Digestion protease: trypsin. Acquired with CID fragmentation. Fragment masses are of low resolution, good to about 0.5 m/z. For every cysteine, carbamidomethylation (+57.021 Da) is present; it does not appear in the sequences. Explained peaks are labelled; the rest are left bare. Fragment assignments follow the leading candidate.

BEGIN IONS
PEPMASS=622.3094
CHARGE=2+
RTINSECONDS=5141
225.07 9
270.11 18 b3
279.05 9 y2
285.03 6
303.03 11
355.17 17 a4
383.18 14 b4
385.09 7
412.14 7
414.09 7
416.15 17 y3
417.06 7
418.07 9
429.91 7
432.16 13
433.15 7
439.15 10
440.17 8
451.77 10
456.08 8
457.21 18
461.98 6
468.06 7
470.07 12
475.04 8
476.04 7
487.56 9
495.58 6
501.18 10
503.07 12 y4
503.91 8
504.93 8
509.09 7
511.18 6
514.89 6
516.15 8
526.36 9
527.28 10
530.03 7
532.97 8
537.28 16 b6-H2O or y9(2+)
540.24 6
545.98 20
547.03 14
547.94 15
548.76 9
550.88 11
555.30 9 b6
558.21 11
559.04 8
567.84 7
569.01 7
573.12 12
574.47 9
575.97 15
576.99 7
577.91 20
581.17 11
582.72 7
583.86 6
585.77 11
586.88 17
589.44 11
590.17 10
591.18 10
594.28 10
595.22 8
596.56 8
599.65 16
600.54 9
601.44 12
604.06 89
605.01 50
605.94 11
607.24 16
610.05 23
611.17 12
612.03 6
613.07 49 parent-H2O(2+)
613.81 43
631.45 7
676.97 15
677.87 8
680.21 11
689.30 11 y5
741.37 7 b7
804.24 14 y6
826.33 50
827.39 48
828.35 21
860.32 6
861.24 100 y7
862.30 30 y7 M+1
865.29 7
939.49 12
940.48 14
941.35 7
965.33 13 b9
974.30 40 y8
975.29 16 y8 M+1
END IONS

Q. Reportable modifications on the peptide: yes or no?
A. Nope.

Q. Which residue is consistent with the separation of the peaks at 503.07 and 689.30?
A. Delta = 186.23; match: tryptophan (W) (residue mass 186.08).

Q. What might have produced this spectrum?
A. {"LGVLGDWSHPY": "almost certain"}

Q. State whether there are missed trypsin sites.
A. Zero missed sites.

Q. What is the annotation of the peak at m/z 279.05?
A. For m/z 279.05, the assignment is y2: the last 2 residues (PY), charge 1+.

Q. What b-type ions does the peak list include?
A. b3, b4, b6, b7 and b9.